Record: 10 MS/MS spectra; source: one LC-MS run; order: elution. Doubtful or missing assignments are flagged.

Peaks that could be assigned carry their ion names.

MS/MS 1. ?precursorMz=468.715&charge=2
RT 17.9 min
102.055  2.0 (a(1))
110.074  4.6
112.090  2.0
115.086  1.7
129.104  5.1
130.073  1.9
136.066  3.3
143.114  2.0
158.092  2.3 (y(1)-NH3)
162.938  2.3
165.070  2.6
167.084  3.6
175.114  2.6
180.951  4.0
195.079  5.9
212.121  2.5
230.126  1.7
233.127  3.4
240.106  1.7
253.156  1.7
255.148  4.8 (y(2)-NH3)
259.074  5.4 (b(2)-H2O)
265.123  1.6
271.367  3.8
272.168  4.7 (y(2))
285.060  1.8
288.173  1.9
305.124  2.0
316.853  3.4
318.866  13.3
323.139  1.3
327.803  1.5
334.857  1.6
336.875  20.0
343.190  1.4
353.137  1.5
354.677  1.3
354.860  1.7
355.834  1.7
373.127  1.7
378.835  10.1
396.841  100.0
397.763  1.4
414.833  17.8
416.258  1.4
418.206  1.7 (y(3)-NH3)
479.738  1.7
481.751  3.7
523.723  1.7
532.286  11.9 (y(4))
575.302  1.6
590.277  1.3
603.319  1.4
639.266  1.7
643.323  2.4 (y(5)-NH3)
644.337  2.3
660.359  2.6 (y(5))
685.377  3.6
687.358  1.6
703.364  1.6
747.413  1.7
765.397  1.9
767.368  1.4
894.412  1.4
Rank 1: (+42.01)-SM(+15.99)QPYPR (0.65); alternatively none of these (0.35)

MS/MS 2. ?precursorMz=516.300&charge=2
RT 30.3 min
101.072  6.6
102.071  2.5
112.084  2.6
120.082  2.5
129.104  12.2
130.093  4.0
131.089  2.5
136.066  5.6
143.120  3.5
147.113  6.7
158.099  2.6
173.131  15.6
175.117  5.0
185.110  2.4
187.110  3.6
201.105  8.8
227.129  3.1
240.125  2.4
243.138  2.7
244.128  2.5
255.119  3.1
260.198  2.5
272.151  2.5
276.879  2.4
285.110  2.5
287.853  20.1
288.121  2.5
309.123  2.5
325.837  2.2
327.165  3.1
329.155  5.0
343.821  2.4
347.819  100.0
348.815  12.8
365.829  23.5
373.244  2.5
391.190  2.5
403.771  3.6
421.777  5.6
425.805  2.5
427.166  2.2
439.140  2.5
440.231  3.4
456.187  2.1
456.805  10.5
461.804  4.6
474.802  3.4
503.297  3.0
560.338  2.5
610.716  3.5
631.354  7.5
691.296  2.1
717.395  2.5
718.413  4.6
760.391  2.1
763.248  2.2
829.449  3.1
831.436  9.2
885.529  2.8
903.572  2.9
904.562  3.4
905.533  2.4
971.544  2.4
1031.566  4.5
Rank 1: none found

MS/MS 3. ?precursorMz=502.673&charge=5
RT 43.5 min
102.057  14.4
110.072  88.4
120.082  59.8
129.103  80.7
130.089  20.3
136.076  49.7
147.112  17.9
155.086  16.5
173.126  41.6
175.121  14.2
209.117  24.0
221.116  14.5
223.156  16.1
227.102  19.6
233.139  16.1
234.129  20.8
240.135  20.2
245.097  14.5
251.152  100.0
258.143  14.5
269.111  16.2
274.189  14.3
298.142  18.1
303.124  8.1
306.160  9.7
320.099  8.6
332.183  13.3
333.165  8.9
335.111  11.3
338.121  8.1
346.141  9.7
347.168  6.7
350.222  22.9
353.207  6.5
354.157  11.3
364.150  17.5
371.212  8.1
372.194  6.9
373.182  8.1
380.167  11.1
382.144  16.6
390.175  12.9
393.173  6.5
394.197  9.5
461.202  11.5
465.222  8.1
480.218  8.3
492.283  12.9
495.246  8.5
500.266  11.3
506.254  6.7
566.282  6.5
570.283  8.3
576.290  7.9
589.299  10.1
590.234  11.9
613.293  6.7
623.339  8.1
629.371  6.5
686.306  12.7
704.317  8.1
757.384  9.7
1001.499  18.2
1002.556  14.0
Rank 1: unknown

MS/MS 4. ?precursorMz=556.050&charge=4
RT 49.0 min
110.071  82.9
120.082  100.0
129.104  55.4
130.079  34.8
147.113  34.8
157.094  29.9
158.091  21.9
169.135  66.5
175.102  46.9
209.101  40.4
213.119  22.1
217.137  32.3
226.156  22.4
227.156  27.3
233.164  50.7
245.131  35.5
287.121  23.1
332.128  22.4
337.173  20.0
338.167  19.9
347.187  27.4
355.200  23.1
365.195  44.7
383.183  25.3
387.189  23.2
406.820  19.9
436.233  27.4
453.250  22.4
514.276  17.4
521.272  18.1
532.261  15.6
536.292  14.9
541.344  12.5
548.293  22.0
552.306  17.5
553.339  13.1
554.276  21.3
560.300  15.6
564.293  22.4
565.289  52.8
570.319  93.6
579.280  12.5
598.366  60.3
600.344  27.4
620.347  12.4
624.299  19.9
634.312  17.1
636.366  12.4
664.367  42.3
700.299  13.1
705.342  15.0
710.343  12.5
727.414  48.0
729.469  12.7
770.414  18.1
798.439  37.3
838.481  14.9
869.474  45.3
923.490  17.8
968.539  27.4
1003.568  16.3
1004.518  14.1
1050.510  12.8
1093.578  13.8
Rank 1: no reliable match

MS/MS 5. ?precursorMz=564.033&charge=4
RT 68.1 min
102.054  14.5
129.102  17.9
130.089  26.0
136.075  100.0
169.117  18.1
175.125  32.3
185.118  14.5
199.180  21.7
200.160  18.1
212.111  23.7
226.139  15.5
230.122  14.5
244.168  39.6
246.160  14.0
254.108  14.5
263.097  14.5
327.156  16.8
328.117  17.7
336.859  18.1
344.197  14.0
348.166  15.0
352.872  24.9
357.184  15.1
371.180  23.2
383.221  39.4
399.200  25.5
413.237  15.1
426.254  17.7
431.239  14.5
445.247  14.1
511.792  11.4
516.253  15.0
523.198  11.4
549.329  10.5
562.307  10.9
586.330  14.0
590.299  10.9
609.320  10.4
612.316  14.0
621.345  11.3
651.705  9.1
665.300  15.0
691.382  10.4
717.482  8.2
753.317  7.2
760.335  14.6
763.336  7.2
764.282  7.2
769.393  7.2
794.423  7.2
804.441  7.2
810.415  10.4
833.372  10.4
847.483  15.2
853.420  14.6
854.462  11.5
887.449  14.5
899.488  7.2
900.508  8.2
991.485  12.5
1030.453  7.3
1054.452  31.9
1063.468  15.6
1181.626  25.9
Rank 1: unidentified

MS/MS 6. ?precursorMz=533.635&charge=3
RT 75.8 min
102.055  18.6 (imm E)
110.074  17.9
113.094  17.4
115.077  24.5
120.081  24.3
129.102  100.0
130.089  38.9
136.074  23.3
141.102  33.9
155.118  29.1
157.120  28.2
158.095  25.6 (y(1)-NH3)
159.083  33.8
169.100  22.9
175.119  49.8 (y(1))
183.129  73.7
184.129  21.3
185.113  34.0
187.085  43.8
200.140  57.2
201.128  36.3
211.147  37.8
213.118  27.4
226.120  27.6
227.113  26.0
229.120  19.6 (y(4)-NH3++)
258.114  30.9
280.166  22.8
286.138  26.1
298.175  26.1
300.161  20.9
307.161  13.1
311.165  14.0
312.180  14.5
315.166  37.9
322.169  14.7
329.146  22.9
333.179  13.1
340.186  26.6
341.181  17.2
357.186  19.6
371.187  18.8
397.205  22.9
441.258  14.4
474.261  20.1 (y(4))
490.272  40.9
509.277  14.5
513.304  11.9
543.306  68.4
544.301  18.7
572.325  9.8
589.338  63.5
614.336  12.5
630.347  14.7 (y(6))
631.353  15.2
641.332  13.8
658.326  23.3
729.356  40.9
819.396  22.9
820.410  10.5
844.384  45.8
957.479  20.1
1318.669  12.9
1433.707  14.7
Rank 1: KERLITNNGVEVAR (0.55); alternatively none of these (0.45)

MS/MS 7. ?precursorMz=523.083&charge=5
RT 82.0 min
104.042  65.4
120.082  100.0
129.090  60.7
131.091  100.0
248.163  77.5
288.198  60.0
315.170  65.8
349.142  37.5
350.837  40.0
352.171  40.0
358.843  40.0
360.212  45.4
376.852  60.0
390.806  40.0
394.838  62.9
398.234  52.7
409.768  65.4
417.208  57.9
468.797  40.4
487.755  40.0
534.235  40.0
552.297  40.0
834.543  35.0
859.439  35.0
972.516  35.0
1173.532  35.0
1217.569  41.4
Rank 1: none found

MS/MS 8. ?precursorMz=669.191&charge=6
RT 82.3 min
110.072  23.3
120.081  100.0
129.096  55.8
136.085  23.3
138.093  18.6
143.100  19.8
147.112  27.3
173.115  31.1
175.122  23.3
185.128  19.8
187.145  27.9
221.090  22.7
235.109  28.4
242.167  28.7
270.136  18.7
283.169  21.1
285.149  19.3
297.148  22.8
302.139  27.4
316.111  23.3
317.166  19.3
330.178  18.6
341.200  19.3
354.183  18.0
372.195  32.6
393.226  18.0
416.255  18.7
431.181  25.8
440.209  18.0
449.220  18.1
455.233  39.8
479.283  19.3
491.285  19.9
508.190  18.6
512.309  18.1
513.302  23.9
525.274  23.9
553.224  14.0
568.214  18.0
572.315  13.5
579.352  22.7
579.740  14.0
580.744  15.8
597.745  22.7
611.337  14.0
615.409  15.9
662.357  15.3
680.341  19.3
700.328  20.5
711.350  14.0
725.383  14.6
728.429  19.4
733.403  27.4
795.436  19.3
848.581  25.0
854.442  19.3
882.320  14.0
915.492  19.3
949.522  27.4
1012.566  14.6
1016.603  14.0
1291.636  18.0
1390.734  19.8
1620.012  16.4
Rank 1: no confident match

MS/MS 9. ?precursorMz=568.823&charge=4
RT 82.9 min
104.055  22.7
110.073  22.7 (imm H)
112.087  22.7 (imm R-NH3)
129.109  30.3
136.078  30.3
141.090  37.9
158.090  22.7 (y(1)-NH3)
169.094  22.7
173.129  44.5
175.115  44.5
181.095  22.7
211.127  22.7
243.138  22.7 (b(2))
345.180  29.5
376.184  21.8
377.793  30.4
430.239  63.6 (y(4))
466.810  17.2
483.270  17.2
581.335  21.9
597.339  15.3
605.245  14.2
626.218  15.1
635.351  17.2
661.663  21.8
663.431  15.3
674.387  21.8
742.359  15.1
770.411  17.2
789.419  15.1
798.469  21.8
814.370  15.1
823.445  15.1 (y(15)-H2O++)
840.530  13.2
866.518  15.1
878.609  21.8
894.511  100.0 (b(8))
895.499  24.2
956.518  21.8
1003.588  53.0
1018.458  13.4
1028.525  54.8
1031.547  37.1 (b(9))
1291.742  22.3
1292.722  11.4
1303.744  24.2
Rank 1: LEPLRDVAHIFVLPELPASR (0.40); alternatively none of these (0.60)

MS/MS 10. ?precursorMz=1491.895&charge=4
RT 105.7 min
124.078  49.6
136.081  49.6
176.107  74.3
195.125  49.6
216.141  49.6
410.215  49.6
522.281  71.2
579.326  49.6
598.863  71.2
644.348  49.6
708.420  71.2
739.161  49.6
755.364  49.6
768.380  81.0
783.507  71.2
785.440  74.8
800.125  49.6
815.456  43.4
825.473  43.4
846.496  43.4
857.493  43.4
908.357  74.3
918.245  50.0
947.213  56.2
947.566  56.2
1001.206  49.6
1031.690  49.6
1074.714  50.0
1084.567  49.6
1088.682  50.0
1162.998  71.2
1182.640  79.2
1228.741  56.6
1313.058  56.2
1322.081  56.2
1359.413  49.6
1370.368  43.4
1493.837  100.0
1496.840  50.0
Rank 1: not identified

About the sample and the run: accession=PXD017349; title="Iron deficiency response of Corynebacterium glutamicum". This one is from Corynebacterium glutamicum ATCC 13032. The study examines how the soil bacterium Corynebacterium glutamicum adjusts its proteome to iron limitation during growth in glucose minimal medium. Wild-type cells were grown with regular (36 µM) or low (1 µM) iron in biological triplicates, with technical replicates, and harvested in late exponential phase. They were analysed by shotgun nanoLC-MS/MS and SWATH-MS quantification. The sample: strain: ATCC 13032; genotype: wild type; material: cells; medium: glucose minimal medium; time: late exponential phase; treatment: regular iron; dose: 36 µM iron. The proteins underwent trypsin digestion. Acquisition was done on TripleTOF 6600.